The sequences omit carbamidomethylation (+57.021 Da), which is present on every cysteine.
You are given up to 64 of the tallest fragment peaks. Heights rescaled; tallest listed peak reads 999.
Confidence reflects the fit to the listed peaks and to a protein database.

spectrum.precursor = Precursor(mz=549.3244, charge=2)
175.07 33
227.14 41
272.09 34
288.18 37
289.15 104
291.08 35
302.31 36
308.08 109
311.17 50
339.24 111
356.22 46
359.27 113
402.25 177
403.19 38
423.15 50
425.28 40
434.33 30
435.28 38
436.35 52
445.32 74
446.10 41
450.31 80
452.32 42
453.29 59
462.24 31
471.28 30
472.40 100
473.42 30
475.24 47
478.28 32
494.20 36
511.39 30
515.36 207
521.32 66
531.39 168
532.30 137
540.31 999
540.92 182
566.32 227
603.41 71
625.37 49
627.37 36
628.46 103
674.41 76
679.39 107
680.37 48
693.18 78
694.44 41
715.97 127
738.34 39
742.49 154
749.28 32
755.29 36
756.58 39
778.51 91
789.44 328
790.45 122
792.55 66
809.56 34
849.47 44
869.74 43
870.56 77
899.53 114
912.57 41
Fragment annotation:
175.07 y1
289.15 y2
339.24 b4-17
356.22 b4
402.25 y3
403.19 y3 isotope
452.32 b5-18
453.29 b5-17
515.36 y4
540.31 prec-18^2
566.32 b6-17
628.46 y5
679.39 b7-17
680.37 b7-17 isotope
742.49 y6
792.55 b8-17
809.56 b8
912.57 y8
Possible identities:
  QGGINLLINR - 0.99
PTMs: none | Chemical formula: C47H84N16O14 | Calculated monoisotopic mass: 1096.6353 Da | Precursor mass error: -1.0 ppm | Share of listed intensity explained: 45% | Source protein: 4-hydroxyphenylpyruvate dioxygenase (hppD, Q1D8M0) | Protein positions: 52-61 | Organism: Myxococcus xanthus | Observed mass: 1096.634 Da

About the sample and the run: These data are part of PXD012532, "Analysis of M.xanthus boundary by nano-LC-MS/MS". The sample is from Myxococcus xanthus DK 1622. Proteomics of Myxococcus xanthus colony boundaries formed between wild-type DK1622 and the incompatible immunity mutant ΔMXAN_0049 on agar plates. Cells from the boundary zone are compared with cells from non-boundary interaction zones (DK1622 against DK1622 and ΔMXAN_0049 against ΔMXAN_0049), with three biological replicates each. The sample: strain: DK1622; material: colony cells from interaction zone; medium: CTT agar (1.5%); pairing: wild type with wild type (non-boundary); genotype: wild type. The protease used was trypsin. Which instrument and fragmentation? LTQ Orbitrap Velos and CID. Fragments were measured at unit resolution, so match them within 0.5 m/z.